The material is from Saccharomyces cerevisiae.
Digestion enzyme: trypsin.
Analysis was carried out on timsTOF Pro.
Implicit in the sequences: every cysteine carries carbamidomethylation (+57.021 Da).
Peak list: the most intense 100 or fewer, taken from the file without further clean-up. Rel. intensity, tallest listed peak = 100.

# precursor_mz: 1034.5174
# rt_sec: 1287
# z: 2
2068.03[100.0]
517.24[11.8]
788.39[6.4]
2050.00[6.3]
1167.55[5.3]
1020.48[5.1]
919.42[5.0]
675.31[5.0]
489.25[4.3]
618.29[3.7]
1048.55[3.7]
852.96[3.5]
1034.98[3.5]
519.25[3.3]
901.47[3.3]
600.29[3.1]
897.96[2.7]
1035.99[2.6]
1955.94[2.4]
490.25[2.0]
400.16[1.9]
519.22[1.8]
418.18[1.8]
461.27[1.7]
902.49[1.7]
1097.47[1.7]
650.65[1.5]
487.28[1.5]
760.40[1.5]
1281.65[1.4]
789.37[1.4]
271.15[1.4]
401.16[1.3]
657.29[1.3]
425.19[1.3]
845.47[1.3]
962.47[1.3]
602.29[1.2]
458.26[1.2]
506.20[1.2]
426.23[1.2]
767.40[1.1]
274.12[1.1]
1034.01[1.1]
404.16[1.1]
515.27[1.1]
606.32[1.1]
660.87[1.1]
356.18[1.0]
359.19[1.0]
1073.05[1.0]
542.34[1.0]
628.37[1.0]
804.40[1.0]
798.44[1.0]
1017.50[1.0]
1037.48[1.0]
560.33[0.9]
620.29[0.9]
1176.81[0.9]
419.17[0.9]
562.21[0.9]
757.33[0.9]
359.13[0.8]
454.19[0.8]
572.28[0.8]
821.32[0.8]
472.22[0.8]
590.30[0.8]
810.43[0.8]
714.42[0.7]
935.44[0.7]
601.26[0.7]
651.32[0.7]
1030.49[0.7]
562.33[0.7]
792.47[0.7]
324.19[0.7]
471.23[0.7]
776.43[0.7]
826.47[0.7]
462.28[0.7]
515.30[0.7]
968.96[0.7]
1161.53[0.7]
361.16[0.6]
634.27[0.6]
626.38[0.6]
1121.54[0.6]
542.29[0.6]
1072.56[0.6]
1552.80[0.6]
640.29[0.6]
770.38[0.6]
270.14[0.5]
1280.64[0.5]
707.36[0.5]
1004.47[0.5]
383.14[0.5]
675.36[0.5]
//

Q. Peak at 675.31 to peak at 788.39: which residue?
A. Peak-to-peak difference 113.08; matches leucine or isoleucine (L/I), residue mass 113.08.

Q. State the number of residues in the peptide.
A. 19 residues.

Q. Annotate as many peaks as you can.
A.
y4	461.27
y5 +V	560.33
y6 +D	675.36
y7 +E	804.40
y8 +D	919.42
y9 +T	1020.48
y10 +F	1167.55
y11 +L	1280.64
y17 2+	897.96
b2 +LC	274.12
b3 +S	361.16
b4 +G	418.18
b5 +V	517.24
b6 +T	618.29
b7 +G	675.31
b8 +L	788.39
b9 +L	901.47
b10 +F	1048.55
y5-H2O	542.34
y14-H2O 2+	767.40
y18-H2O 2+	968.96
b4-H2O	400.16
b6-H2O	600.29
b7-H2O	657.29
b8-H2O	770.38
a5	489.25
a6	590.30
a8	760.40
precursor	2068.03
CSGV internal	404.16
b4 isotope	419.17
a5 isotope	490.25

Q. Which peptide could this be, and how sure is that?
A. LCSGVTGLLFTDEDVNTVK, probability 0.99